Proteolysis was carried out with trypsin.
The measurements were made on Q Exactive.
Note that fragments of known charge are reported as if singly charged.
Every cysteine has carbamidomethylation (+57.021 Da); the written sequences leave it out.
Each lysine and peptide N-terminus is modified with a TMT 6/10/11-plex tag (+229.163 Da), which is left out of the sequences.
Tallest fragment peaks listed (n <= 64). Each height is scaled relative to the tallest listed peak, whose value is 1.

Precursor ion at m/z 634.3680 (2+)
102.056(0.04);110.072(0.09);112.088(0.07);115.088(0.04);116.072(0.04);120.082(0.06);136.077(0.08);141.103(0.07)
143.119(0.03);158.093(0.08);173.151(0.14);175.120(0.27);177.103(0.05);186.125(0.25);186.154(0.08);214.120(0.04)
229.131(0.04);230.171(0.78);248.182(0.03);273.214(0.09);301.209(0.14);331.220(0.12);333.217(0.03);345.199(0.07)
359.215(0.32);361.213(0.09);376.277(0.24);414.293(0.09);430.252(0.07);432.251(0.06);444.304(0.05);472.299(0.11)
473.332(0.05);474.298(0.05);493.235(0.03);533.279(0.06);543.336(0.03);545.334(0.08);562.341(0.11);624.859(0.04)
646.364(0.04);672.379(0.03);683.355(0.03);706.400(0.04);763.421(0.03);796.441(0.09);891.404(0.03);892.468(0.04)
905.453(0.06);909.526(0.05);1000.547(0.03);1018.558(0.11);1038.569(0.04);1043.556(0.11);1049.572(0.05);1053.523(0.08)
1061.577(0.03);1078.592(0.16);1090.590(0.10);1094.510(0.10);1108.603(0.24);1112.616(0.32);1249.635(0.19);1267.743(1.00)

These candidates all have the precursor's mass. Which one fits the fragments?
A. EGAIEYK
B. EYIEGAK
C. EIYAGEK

C, namely EIYAGEK. Totals of matched b and y ions: 4 for A, 4 for B and 9 for C.

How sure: 95%
Fragment assignments: immonium E 102.056 | immonium Y 136.077 | cleaved tag 230.171 | a1 331.220 | b1 359.215 | y1 376.277 | a2 444.304 | b2 472.299 | y3 562.341 | b4 706.400 | b5 763.421 | y5 796.441 | b6 892.468 | y6 909.526 | precursor 1267.743